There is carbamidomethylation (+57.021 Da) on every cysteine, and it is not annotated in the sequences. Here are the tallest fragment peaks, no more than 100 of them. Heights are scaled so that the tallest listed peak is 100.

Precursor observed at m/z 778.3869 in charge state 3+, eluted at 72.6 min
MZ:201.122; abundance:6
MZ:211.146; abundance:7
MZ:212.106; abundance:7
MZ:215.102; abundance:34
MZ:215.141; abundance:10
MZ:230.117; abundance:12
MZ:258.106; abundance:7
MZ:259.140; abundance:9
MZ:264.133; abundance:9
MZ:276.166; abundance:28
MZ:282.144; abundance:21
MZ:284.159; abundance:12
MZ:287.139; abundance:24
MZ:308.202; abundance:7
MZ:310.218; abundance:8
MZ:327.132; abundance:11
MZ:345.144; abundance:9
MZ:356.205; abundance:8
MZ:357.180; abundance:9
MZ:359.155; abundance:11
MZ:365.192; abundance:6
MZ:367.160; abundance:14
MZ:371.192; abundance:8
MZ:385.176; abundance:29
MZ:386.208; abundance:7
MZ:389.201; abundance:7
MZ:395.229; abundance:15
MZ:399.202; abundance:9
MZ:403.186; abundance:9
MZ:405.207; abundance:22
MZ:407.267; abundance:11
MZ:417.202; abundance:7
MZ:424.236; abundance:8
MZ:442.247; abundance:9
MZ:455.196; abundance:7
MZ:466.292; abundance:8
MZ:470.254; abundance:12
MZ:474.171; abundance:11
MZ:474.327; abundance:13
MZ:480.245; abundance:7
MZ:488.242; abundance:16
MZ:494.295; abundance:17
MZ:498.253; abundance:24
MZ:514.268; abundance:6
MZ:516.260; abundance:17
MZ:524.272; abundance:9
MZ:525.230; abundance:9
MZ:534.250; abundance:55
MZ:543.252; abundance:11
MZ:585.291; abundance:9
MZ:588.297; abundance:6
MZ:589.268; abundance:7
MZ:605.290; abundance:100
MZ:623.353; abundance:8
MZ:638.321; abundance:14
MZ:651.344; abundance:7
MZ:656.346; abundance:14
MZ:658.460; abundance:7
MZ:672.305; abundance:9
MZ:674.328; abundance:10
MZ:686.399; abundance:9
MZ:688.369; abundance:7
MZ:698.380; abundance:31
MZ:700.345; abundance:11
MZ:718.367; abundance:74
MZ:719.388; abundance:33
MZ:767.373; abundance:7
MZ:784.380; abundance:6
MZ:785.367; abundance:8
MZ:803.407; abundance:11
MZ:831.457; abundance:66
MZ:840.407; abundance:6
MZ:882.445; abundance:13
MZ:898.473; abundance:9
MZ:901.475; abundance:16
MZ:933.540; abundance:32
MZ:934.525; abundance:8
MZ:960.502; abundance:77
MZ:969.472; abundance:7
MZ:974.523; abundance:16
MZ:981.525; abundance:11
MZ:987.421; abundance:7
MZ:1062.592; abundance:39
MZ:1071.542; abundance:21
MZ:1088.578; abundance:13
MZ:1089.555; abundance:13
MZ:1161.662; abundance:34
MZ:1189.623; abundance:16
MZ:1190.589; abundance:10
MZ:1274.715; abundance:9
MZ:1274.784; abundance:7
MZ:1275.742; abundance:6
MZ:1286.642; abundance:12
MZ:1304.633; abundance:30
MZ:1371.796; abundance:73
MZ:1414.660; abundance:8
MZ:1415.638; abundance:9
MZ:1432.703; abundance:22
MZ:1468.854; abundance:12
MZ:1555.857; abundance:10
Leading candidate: DVSTLSAQVQDTQELLAEETR - very high, 99%
Modifications: none
Theoretical neutral mass: 2332.1394 Da
Explained intensity: 46%
Backbone bonds with an ion: 15 of 20
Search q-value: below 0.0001
Precursor neutral mass: 2332.139 Da
Annotated peaks: 605.290 (y5+), 960.502 (y8+), 718.367 (y6+), 831.457 (y7+), 534.250 (y4+), 215.102 (b2+), 1304.633 (y11+), 385.176 (b4-H2O+), 276.166 (y2+), 498.253 (b5-H2O+), 405.207 (y3+), 1432.703 (y12+), 1071.542 (y9-NH3+), 516.260 (b5+), 901.475 (b9+), 1189.623 (y10+), 1088.578 (y9+), 1286.642 (y11-H2O+), 359.155 (int(TQE)), 674.328 (b7+), 1415.638 (y12-NH3+), 259.140 (y2-NH3+), 403.186 (b4+), 585.291 (b6-H2O+), 371.192 (int(QEL)), 1414.660 (y12-H2O+), 785.367 (b8-NH3+), 389.201 (int(STLS)), 201.122 (int(LS)), 784.380 (b8-H2O+)

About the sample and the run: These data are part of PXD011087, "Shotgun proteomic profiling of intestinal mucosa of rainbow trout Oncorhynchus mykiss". Material from Oncorhynchus mykiss was analysed. Recorded for this sample: material: posterior intestinal mucosa; treatment: mock exposure (sterile tryptic soya broth); time: 3 days post exposure; extract: FASP tryptic digest. Proteins were proteolysed with trypsin. MS used: TripleTOF 5600.